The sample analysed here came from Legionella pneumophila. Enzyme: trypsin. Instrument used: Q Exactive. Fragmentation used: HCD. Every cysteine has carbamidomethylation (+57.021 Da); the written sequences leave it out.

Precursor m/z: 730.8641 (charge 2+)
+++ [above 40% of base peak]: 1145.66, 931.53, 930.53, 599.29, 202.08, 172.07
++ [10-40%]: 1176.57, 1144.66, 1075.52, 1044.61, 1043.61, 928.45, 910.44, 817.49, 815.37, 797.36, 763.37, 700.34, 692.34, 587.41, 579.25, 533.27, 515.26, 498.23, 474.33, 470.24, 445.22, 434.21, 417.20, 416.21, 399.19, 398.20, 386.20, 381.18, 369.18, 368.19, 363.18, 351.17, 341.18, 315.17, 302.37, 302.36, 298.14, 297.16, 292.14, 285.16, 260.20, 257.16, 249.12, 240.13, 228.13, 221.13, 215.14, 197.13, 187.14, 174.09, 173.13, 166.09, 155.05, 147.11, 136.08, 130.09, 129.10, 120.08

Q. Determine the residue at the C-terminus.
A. The residue is phenylalanine (F).

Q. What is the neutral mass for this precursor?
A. The expression (m/z − 1.00728) × 2 evaluates to 1459.714 Da.

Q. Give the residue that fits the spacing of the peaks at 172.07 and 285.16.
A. Observed difference: 113.09. Matching residue: leucine or isoleucine (L/I). Residue mass: 113.08.

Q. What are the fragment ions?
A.
172.07: b(2)
599.29: y(6)
215.14: internal IT
285.16: b(3)
120.08: immonium F
187.14: internal IT-CO
700.34: y(7)
386.20: b(4)
1075.52: y(10)
928.45: y(9)
1176.57: y(11)
399.19: y(8)-H2O(2+)
815.37: y(8)
368.19: b(4)-H2O
434.21: internal PGHAA
363.18: internal PGHA
369.18: b(4)-NH3
166.09: y(1)
257.16: a(3)
910.44: y(9)-H2O
445.22: y(4)
228.13: internal NI
197.13: internal IT-H2O
515.26: b(5)-H2O
221.13: internal TF-CO
292.14: internal PGH
249.12: internal TF
533.27: b(5)
797.36: y(8)-H2O
155.05: b(2)-NH3

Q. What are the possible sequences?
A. GNITFLDTPGHAAF
Confidence: confident, 99%